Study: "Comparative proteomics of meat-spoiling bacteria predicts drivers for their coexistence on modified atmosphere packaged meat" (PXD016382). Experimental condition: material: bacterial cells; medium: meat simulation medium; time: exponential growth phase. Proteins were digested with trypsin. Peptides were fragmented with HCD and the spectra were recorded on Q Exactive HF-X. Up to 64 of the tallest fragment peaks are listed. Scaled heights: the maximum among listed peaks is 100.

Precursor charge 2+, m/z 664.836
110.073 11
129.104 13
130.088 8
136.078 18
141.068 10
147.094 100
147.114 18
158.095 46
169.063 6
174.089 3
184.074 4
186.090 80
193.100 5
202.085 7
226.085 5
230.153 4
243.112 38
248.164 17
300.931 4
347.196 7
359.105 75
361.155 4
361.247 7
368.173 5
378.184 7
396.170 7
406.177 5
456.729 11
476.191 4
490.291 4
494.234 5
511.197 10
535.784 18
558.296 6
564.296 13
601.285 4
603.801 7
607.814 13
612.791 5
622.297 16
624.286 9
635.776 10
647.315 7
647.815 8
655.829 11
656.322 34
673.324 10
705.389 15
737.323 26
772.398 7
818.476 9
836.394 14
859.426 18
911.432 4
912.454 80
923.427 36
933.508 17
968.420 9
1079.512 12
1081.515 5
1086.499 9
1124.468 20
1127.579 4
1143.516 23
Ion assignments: 147.114 y1 +K, 248.164 y2 +T, 361.247 y3 +L, 490.291 y4 +E, 705.389 y6 +SQ, 818.476 y7 +I, 933.508 y8 +D, 535.784 y9(2+) +H, 1127.579 y10 +G, 564.296 y10(2+), 607.814 y11(2+) +S, 202.085 b2 +NS, 396.170 b4 +GH, 511.197 b5 +D, 624.286 b6 +I, 968.420 b9 +SQE, 1081.515 b10 +L, 129.104 y1-H2O, 130.088 y1-NH3, 230.153 y2-H2O, 184.074 b2-H2O, 174.089 a2, 368.173 a4, 655.829 parent-H2O(2+), 656.322 parent-NH3(2+), 110.073 imm. H
Possible sequences:
1) NSGHDISQELTK, probability 99%
Molecular formula: C54H89N17O22
Apparently also in the isolation window: NAGYSVDGAM(+15.99)AEK, charge 2, m/z 664.80; its peaks: 186.090 b2, 243.112 b3, 347.196 y3, 406.177 b4, 494.234 y4, 622.297 y6, 737.323 y7, 836.394 y8, 923.427 y9, 1086.499 y10, 1143.516 y11